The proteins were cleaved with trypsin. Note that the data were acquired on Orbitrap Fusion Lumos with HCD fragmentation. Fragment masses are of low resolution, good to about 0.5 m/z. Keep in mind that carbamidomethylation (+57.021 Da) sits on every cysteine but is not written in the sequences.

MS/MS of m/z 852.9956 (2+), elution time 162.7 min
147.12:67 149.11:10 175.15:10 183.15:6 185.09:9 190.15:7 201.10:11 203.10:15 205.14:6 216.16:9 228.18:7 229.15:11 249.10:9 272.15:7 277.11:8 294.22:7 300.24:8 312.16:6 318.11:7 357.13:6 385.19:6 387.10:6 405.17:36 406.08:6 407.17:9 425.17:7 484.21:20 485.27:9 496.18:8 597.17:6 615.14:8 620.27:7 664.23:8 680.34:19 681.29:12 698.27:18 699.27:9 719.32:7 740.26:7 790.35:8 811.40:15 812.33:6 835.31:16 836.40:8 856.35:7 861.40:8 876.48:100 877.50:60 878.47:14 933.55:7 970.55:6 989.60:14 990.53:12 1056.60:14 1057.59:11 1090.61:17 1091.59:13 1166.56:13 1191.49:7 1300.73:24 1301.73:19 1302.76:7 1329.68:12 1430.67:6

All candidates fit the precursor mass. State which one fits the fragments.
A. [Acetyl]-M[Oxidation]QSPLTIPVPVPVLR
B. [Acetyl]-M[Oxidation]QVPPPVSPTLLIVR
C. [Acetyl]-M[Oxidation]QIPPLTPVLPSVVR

A; [Acetyl]-M[Oxidation]QSPLTIPVPVPVLR.

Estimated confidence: fairly confident
Fragment ions: 175.15: y1, 190.15: b1, 318.11: b2, 405.17: b3, 406.08: b3 M+1, 484.21: y4, 597.17: b5-H2O, 615.14: b5, 680.34: y6, 698.27: b6-H2O, 811.40: b7-H2O, 876.48: y8, 877.50: y8 M+1, 989.60: y9, 1090.61: y10, 1091.59: y10 M+1, 1300.73: y12, 1301.73: y12 M+1